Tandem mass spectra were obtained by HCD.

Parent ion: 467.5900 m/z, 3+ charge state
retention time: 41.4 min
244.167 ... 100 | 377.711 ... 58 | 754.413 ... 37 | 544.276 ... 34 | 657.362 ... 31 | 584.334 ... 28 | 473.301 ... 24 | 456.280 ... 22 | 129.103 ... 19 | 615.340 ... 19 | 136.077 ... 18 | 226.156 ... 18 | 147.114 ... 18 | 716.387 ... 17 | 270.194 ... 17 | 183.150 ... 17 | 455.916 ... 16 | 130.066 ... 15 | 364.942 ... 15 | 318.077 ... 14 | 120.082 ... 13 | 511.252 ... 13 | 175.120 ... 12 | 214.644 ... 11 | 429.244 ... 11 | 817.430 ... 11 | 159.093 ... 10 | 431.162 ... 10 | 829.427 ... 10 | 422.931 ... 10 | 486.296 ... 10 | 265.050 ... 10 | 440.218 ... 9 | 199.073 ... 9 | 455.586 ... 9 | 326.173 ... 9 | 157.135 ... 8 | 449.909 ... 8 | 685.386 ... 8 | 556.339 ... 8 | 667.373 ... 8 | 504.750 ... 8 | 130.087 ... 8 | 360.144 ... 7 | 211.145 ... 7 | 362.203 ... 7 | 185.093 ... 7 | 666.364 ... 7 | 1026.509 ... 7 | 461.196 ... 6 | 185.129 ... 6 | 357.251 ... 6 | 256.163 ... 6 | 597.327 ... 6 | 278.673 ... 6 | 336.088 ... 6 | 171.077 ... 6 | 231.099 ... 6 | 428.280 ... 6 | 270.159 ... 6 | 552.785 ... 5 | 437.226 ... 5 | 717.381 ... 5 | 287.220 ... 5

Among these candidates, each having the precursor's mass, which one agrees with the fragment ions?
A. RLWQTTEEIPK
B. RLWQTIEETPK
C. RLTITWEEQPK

Select A (RLWQTTEEIPK). b and y ions that find a matching peak: 11 for A, 8 for B and 3 for C.

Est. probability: 0.90
Identified fragments: y2 = 244.167; b4 = 584.334; b3 = 456.280; y1-H2O = 129.103; y5 = 615.340; y2-H2O = 226.156; y1 = 147.114; y6 = 716.387; b2 = 270.194; y7 = 817.430; immonium W = 159.093; y4 = 486.296; b5 = 685.386; a4 = 556.339; b5-H2O = 667.373; y1-NH3 = 130.087; TEE internal = 360.144; b8-H2O = 1026.509; y3 = 357.251; y5-H2O = 597.327; a3 = 428.280